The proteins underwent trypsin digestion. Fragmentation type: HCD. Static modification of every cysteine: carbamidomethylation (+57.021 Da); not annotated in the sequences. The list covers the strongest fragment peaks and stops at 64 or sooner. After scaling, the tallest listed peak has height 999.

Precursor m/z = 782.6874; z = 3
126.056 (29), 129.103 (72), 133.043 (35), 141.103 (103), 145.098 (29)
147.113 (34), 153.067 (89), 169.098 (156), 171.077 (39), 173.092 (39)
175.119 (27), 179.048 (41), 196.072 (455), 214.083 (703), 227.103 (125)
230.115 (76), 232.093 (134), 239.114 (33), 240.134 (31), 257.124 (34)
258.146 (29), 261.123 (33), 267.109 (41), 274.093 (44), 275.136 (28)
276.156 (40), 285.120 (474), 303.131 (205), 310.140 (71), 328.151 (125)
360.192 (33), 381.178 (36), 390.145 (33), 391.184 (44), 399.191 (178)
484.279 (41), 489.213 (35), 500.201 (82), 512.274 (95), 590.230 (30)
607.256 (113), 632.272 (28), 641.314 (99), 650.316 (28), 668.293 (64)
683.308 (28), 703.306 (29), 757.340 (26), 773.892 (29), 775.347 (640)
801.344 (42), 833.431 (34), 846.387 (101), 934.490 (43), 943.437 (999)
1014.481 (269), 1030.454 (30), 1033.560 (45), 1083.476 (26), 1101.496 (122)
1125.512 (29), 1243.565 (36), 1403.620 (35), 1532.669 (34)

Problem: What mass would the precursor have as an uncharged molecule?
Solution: Taking the proton mass 1.00728 off the m/z and then multiplying by 3 gives 2345.040 Da.

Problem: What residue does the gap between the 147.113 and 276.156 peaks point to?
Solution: Peak-to-peak difference 129.043; matches glutamate (E), residue mass 129.043.

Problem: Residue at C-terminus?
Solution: K (lysine).

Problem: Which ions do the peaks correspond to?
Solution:
  147.113 y1 +K
  276.156 y2 +E
  391.184 y3 +D
  607.256 y5 +SE
  775.347 y7 +PA
  846.387 y8 +A
  1014.481 y10 +AP
  1532.669 y14
  232.093 b2 +(carb)-ST
  303.131 b3 +A
  943.437 b9
  1403.620 b13
  129.103 y1-H2O
  258.146 y2-H2O
  590.230 y5-NH3
  757.340 y7-H2O
  1125.512 y11-NH3
  214.083 b2-H2O
  285.120 b3-H2O
  683.308 b7-H2O
  275.136 a3
  141.103 internal AP-CO
  145.098 internal TA-CO
  169.098 internal AP
  173.092 internal TA
  227.103 internal PE
  230.115 internal TQ
  240.134 internal APA
  310.140 internal PET-H2O
  328.151 internal PET
  390.145 internal CTQ
  399.191 internal TAPE
  500.201 internal PASED
  512.274 internal PETAI
  641.314 internal PETAIE
  133.043 Imm-C(cam)

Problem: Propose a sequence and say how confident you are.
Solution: (carb)-STAPETAIECTQAPAPASEDEK (near certain)

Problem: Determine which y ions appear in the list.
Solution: y1, y2, y3, y5, y7, y8, y10 and y14.